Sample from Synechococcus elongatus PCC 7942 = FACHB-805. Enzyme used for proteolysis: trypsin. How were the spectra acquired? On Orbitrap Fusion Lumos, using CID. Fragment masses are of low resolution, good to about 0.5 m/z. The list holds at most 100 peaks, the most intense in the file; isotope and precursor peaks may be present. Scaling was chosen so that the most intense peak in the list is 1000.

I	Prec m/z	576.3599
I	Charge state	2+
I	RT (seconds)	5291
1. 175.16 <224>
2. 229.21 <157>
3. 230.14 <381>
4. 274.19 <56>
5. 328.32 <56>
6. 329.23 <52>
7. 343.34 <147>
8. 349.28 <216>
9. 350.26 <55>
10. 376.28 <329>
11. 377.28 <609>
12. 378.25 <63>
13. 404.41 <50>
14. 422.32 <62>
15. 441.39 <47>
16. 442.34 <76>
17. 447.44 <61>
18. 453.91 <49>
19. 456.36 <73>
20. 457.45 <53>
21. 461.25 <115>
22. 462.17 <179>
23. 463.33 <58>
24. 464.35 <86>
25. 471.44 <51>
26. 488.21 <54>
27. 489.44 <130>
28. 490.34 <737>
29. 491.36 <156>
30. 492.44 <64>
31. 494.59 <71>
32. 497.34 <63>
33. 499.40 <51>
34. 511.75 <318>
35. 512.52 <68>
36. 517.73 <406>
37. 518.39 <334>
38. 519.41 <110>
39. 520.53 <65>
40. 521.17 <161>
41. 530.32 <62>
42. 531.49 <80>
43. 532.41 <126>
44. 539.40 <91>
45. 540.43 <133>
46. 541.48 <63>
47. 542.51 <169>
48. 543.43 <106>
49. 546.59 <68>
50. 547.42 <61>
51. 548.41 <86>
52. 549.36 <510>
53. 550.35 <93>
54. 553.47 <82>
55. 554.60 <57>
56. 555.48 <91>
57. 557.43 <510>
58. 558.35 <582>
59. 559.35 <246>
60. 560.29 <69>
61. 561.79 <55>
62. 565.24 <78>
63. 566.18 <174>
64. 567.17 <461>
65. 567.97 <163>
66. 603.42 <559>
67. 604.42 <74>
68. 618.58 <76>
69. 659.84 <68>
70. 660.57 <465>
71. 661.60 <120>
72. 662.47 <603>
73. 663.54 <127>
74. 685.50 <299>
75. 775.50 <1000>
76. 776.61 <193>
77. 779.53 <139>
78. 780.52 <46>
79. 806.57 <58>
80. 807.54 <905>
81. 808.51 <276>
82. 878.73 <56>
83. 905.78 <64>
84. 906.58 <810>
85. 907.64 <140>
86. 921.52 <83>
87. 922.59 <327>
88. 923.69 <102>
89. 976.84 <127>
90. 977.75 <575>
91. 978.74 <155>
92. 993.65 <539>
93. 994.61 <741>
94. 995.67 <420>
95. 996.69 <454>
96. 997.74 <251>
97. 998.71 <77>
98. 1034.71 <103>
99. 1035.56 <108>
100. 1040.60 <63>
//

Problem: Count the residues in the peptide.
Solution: The peptide is 8 residues long.

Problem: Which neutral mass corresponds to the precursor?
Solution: Taking the proton mass 1.00728 off the m/z and then multiplying by 2 gives 1150.705 Da.

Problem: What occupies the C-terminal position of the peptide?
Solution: That is arginine (R).

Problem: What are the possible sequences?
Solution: (+229.16)-FLIGFVAR [99%]

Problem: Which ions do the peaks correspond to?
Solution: y7 775.50 | b5 807.54 | b6 906.58 | b2 490.34 | b1 377.28 | y6 662.47 | b7 977.75 | b3 603.42 | y5 549.36 | b4 660.57 | precursor-H2O^2 567.17 | b5 M+1 808.51 | y1 175.16 | a1 349.28 | y7 M+1 776.61 | y2-NH3 229.21 | b2 M+1 491.36 | b7 M+1 978.74 | b6 M+1 907.64 | a5 779.53 | y6 M+1 663.54 | b4 M+1 661.60 | y5 M+1 550.35 | b3 M+1 604.42 | b1 M+1 378.25 | y3-NH3 328.32

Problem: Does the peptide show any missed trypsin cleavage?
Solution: It has none.

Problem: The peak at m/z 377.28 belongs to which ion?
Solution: m/z 377.28 is assigned as b1, that is, the first residue (F), charge 1+.

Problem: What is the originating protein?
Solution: Glycogen synthase (glgA, Q935Y7), residues 273 to 280; the same sequence is also encoded elsewhere (other genes: 1).

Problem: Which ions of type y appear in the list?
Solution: y1, y5, y6 and y7.